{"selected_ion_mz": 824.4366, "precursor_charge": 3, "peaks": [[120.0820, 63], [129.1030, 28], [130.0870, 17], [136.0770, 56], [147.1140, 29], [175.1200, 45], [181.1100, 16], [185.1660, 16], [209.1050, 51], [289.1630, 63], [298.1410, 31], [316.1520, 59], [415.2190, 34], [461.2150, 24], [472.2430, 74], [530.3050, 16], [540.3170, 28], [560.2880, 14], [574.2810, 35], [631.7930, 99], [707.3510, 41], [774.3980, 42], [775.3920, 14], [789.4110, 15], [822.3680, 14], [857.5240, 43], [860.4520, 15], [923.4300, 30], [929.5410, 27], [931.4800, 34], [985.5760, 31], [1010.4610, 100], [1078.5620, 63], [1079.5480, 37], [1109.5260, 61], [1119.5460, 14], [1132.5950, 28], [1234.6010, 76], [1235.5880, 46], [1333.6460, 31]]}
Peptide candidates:
* HAGGPWELGLTETHQTLIANGLR - 90%
PTMs: none
Calculated monoisotopic mass: 2470.2717 Da
Mass error: +6.6 ppm
Intensity explained: 15%
Bonds covered: 6 of 22
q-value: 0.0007
Neutral mass: 2470.288 Da
Identified fragments: 175.1200 [y_1]; 530.3050 [y_5]; 857.5240 [y_8]; 985.5760 [y_9]; 209.1050 [b_2]; 1119.5460 [b_11]; 560.2880 [b_11^2]; 181.1100 [a_2]

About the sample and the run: Biological source: Arabidopsis thaliana. Recorded for this sample: strain: Col-0; genotype: wild type; material: seedlings (cotyledons); treatment: lincomycin; time: 6 days after sowing; extract: soluble protein fraction. The protease used was trypsin. The mass spectrometer used for acquisition was Q Exactive.